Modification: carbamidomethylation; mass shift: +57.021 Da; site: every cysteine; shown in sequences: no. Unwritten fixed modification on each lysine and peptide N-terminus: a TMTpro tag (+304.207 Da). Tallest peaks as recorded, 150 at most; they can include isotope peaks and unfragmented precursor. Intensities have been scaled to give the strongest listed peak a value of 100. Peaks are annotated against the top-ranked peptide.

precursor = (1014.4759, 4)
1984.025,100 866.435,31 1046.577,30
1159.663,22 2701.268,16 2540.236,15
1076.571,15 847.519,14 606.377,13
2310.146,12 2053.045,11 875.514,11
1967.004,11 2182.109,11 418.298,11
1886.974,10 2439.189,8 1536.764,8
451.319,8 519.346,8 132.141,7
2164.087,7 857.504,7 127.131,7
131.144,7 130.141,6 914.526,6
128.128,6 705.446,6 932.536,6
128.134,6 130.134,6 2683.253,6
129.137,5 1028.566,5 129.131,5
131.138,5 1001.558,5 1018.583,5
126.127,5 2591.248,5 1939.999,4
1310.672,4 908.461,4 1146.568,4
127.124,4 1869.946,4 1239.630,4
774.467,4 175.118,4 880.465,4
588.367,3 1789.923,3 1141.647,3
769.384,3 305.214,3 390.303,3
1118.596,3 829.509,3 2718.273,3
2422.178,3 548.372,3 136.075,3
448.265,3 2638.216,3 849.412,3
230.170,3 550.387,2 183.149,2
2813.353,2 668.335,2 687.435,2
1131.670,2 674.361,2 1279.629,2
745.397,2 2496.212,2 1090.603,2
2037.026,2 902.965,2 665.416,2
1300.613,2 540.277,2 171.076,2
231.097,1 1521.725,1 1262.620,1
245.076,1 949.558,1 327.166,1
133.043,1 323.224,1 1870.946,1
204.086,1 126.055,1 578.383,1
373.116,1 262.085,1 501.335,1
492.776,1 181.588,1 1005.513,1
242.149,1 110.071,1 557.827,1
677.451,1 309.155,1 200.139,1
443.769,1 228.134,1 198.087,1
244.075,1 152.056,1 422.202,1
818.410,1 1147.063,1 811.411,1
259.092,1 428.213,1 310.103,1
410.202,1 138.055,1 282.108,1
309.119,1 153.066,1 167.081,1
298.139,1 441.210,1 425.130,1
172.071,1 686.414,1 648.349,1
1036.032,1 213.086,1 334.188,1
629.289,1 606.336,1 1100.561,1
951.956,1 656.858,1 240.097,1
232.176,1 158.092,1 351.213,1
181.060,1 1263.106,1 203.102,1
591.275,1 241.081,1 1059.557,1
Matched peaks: 175.118 [y1]; 540.277 [y4]; 668.335 [y5]; 769.384 [y6]; 866.435 [y7]; 1076.571 [y9]; 1239.630 [y10]; 1310.672 [y11]; 1536.764 [y13]; 1789.923 [y15]; 1886.974 [y16]; 1984.025 [y17]; 2638.216 [y22]; 418.298 [b1]; 519.346 [b2]; 606.377 [b3]; 705.446 [b4]; 158.092 [y1-NH3]; 422.202 [y3-NH3]; 849.412 [y7-NH3]; 1869.946 [y16-NH3]; 1967.004 [y17-NH3]; 2053.045 [y18-H3PO4]; 2310.146 [y20-H3PO4]; 2439.189 [y21-H3PO4]; 2540.236 [y22-H3PO4]; 2813.353 [y24-H3PO4]; 501.335 [b2-H2O]; 588.367 [b3-H2O]; 687.435 [b4-H2O]; 774.467 [b5-H3PO4]; 875.514 [b6-H3PO4]; 932.536 [b7-H3PO4]; 1046.577 [b8-H3PO4]; 1159.663 [b9-H3PO4]; 2718.273 [b22-H3PO4]; 390.303 [a1]; 578.383 [a3]; 677.451 [a4]; 172.071 [GN internal]; 200.139 [NL-CO internal]; 203.102 [TE-CO internal]; 213.086 [TE-H2O internal]; 228.134 [NL internal]; 231.097 [TE internal]; 241.081 [EE-H2O internal]; 244.075 [CT-H2O internal]; 259.092 [EE internal]; 262.085 [CT internal]; 298.139 [PEA internal]; 309.155 [PTQ-H2O internal]; 327.166 [PTQ internal]; 351.213 [PPR internal]; 428.213 [PTQT internal]; 448.265 [PPPR internal]; 591.275 [PTQTY internal]; 648.349 [PPRPEA internal]; 674.361 [PPPRPE internal]; 133.043 [imm. C(cam)]; 136.075 [imm. Y]; 305.214 [intact tag]; 126.127 [reporter ion]; 127.124 [reporter ion]; 127.131 [reporter ion]; 128.128 [reporter ion]; 128.134 [reporter ion]; 129.131 [reporter ion]; 129.137 [reporter ion]; 130.134 [reporter ion]; 130.141 [reporter ion]; 131.138 [reporter ion]; 131.144 [reporter ion]; 132.141 [reporter ion]; 1870.946 [y16-NH3 isotope]
Putative IDs:
1. ITSVS[Phospho]TGNLCTEEQS[Phospho]PPPRPEAYPIPTQTYTR [more likely than not, 80%]
2. ITSVST[Phospho]GNLCTEEQS[Phospho]PPPRPEAYPIPTQTYTR [less likely, 15%]
These differ only in where the modification sits.
Source protein: Afadin (Afdn, Q9QZQ1) | Protein positions: 1197-1228 | Organism: Mus musculus

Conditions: Taxonomy: Mus musculus. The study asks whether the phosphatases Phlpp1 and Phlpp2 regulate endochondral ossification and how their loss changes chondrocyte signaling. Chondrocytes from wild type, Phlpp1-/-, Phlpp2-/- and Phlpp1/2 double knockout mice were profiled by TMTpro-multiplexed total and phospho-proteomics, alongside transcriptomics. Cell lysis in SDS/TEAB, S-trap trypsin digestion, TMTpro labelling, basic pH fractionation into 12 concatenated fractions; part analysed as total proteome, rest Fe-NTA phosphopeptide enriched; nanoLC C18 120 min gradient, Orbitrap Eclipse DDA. Sample details: material: chondrocytes; extract: phosphopeptide enriched (Fe-NTA); fraction: 03. The proteins underwent trypsin digestion.